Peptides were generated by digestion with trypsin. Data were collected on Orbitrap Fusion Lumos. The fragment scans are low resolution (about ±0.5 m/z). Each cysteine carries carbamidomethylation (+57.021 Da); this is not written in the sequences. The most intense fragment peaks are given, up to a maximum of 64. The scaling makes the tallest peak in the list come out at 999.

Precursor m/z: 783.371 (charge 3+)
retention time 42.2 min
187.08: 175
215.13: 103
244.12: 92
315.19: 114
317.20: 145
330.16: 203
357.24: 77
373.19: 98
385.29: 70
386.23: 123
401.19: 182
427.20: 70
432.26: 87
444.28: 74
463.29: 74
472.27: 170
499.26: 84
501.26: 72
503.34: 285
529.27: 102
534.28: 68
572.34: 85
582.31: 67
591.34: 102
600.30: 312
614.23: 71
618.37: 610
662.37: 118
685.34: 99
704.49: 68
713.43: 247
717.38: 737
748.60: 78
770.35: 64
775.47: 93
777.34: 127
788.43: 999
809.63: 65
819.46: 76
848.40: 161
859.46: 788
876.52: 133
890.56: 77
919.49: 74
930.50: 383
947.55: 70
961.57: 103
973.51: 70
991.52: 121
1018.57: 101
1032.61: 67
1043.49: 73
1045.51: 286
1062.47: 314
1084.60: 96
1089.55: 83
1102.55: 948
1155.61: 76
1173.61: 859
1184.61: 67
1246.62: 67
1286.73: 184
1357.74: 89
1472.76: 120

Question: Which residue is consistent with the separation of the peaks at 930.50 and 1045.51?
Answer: gap=115.01; residue=aspartate (D); residue mass=115.03

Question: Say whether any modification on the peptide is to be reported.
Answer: None.

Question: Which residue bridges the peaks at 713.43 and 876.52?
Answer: The separation is 163.09, consistent with tyrosine (Y) at residue mass 163.06.

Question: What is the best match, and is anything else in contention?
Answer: DVDAAGALYDAIAGDAAAVDADAAR [0.99]

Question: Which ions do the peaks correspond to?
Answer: 788.43 y8, 1102.55 y12, 1173.61 y13, 859.46 y9, 717.38 y7, 618.37 y6, 930.50 y10, 1062.47 b11, 600.30 b7, 1045.51 y11, 503.34 y5, 713.43 b8, 330.16 b3, 1286.73 y14, 401.19 b4, 187.08 a2, 472.27 b5, 848.40 a9, 317.20 y3, 876.52 b9, 991.52 b10, 1472.76 y16, 215.13 b2, 529.27 b6, 685.34 a8, 373.19 a4, 1357.74 y15, 432.26 y4, 572.34 a7, 357.24 b8++, 1155.61 y13-H2O, 444.28 a5, 501.26 a6, 973.51 b10-H2O, 582.31 b7-H2O, 1246.62 b13, 809.63 y17-H2O++, 770.35 y8-H2O

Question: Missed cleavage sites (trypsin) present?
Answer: None.